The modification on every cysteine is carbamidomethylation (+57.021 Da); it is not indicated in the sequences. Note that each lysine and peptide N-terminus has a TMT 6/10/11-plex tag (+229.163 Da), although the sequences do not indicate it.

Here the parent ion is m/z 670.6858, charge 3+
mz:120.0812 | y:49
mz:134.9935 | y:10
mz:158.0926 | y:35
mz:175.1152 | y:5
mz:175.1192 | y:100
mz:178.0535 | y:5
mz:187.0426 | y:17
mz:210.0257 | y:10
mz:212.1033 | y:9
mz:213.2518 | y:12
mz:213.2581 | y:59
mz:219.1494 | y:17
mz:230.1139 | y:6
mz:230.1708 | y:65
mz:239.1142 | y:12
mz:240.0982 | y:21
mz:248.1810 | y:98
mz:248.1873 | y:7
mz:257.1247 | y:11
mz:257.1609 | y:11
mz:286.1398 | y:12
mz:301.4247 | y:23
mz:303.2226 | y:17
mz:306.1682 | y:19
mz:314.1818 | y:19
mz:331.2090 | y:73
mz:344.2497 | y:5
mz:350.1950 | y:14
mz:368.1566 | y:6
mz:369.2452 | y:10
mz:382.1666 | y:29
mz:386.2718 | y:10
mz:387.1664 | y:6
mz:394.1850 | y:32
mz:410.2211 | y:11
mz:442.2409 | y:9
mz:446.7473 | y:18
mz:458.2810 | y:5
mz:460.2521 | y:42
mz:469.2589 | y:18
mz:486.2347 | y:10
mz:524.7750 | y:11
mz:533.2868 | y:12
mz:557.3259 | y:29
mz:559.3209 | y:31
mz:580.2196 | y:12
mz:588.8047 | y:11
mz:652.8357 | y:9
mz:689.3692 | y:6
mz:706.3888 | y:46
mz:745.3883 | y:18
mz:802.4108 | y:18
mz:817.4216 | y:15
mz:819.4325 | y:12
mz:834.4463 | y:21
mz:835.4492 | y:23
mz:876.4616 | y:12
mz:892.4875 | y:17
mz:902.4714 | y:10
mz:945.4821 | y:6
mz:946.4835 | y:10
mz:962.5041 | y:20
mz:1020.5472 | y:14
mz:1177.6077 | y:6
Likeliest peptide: RTSMGGTQQQFVEGVR (confident)
Modified residues: only the fixed ones
Theoretical neutral mass: 2009.0315 Da
Precursor mass error: +2.0 ppm
Intensity explained: 58%
Bond coverage: 9 of 15
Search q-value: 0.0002
Measured neutral mass: 2009.036 Da
Order not fixed by the main ion series: T2-G6, T7-Q8, G14-V15
Labelled peaks: 120.0812 imm(F) | 158.0926 y1-NH3+ | 175.1192 y1+ | 212.1033 int(TQ-H2O) | 230.1139 int(TQ) | 230.1708 cleaved tag | 257.1247 int(QQ) | 257.1609 y2-NH3+ | 286.1398 int(VEG) | 314.1818 y3-NH3+ | 331.2090 y3+ | 386.2718 b1+ | 410.2211 b6++ | 442.2409 y4-H2O+ | 460.2521 y4+ | 486.2347 int(TQQQ) | 524.7750 b8++ | 557.3259 b3-NH3+ | 559.3209 y5+ | 588.8047 b9++ | 652.8357 b10++ | 689.3692 y6-NH3+ | 706.3888 y6+ | 745.3883 b5-NH3+ | 802.4108 b6-NH3+ | 817.4216 y7-NH3+ | 819.4325 b6+ | 834.4463 y7+ | 835.4492 y7+ iso1 | 902.4714 b7-H2O+ | 945.4821 y8-NH3+ | 962.5041 y8+

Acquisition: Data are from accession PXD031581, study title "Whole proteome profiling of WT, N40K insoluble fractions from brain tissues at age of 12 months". Organism of origin: Mus musculus. Sample conditions: run type: fraction series; material: hippocampus; time: 12 months of age; extract: RIPA-insoluble fraction (8 M urea, 2% SDS); tmt mix: wild type and N40K transgenic; fraction: 35. Peptides were generated by digestion with trypsin. MS/MS on Q Exactive HF, fragmentation by HCD.